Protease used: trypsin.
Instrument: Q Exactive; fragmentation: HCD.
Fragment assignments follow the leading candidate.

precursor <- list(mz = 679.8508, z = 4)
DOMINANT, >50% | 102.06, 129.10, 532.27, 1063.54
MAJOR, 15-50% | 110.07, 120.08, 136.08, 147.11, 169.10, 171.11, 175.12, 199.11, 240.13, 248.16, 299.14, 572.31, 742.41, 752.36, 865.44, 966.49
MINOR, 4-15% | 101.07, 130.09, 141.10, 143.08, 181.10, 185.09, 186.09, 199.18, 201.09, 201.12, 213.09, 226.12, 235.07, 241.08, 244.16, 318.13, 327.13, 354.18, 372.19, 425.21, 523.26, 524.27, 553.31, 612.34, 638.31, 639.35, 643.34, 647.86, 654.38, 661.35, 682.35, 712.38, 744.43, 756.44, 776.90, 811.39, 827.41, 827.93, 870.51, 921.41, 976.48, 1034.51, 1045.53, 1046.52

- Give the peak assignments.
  {"immonium E": 102.06, "immonium F": 120.08, "y1-H2O": 129.10, "y1-NH3": 130.09, "internal PA-CO": 141.10, "internal AA": 143.08, "y1": 147.11, "internal PA": 169.10, "internal VA": 171.11, "internal TP-H2O": 181.10, "internal AN": 186.09, "internal TP": 199.11, "internal AE": 201.09, "internal TV": 201.12, "b2-NH3": 226.12, "internal PAA": 240.13, "y2": 248.16, "b3-H2O": 354.18, "b3": 372.19, "internal PAANA": 425.21, "y9-H2O^2": 523.26, "y4": 524.27, "y9^2": 532.27, "b5": 572.31, "b12^2": 612.34, "y5": 638.31, "b13-NH3^2": 639.35, "b6": 643.34, "b13^2": 647.86, "b14^2": 712.38, "b7": 742.41, "y6": 752.36, "b15^2": 776.90, "y7": 865.44, "b8": 870.51, "y8": 966.49, "y9-H2O": 1045.53, "y9-NH3": 1046.52, "y9": 1063.54}

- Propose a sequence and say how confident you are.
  {"KNETVAVKPAANAEETPTLNNFETK": "99%"}

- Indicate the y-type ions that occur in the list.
  y1, y2, y4, y5, y6, y7, y8 and y9.